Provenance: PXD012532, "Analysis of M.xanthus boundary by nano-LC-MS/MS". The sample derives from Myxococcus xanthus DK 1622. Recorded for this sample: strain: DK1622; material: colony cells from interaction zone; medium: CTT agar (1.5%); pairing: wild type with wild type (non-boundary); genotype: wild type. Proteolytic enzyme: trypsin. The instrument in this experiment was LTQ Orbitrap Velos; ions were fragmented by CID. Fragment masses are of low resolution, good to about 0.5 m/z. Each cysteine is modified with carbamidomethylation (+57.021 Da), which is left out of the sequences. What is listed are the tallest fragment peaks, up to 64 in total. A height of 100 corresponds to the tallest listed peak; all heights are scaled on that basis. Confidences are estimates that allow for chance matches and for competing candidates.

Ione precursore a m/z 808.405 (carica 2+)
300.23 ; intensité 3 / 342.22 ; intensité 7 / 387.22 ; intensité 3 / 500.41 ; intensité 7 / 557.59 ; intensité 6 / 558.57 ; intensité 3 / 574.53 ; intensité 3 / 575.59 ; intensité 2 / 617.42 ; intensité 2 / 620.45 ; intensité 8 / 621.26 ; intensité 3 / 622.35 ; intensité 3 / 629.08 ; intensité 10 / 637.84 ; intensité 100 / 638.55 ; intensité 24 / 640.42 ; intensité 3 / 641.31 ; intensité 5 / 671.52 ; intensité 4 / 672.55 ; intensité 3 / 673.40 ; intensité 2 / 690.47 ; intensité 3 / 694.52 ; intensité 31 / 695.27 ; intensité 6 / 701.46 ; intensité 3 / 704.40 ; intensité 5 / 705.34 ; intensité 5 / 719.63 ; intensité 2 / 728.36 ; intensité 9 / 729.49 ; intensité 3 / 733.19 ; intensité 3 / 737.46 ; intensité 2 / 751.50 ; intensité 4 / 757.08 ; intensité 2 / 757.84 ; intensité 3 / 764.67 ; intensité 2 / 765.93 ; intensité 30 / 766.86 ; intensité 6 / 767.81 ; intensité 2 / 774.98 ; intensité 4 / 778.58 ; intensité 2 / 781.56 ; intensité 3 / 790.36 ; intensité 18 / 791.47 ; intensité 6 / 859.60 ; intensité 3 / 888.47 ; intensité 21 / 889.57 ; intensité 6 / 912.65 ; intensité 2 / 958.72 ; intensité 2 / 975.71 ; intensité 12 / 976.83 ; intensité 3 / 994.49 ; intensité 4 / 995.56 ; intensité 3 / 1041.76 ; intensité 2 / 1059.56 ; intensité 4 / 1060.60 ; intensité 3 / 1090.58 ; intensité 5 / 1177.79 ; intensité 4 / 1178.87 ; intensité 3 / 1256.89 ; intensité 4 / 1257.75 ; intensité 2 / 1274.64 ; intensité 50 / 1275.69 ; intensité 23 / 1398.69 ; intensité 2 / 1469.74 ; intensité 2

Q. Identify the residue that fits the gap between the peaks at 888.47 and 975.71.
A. Gap of 87.24 observed, consistent with residue mass 87.03 for serine (S).

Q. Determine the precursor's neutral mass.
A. 1614.795 Da, where the mass equals 2 times (m/z − 1.00728).

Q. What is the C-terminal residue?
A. K (lysine).

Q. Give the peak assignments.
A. y5 500.41, y7 704.40, y9 888.47, y10 975.71, y11 1090.58, y13 1274.64, y13²⁺ 637.84, y14²⁺ 694.52, b3 342.22, b6 641.31, b7 728.36, b10 1059.56, b14 1398.69, b15 1469.74, y13-H2O²⁺ 629.08, b7+i 729.49, y9+i 889.57, y10+i 976.83, b10+i 1060.60, y13+i 1275.69

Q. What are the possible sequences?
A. VEIPSDSPSFGPANAK (prob. 0.99)